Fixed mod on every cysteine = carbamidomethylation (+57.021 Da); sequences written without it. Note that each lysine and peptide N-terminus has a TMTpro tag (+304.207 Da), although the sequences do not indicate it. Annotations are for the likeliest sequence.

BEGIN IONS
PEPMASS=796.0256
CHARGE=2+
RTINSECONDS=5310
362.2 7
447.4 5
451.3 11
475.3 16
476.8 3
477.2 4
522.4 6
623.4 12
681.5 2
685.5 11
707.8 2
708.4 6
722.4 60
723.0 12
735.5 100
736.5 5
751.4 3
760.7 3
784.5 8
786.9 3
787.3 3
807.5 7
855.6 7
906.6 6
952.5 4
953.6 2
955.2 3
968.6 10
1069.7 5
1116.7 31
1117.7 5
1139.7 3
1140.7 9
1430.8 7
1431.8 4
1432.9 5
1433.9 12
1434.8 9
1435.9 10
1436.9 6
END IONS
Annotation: y1 +K = 451.3 | y2 +A = 522.4 | y3 +T = 623.4 | y4 +L = 736.5 | y5 +A = 807.5 | y6 +V = 906.6 | y8 +PI = 1116.7 | b1 +G = 362.2 | b2 +L = 475.3 | b4 +PI = 685.5 | b5 +V = 784.5 | b6 +A = 855.6 | b7 +L = 968.6 | b8 +T = 1069.7 | b9 +A = 1140.7 | a2 = 447.4 | prec-H2O(2+) = 787.3 | y8 isotope = 1117.7
Proposed peptide: GLPIVALTAK, probability 99%
Modifications: only the fixed ones
Calculated monoisotopic mass: 1590.0366 Da
Error: +0.1 ppm
Bonds covered: 8 of 9
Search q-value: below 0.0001
From protein: Circadian input-output histidine kinase CikA (KY5_2675, A0A291Q895)
Residues: 1346-1355
Species: Streptomyces formicae
Precursor neutral mass: 1590.037 Da

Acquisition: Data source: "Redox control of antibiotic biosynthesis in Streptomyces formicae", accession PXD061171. This sample is of Streptomyces formicae origin. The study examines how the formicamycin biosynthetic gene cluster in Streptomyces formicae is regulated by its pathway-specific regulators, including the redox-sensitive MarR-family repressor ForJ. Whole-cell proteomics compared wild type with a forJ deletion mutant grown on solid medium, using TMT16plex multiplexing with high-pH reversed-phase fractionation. The sample: material: whole-cell biomass; medium: SFM agar; time: 5 days growth. The digest was prepared with trypsin. Fragment spectra were generated by CID and measured on Orbitrap Eclipse. Fragment tolerance: 0.5 m/z.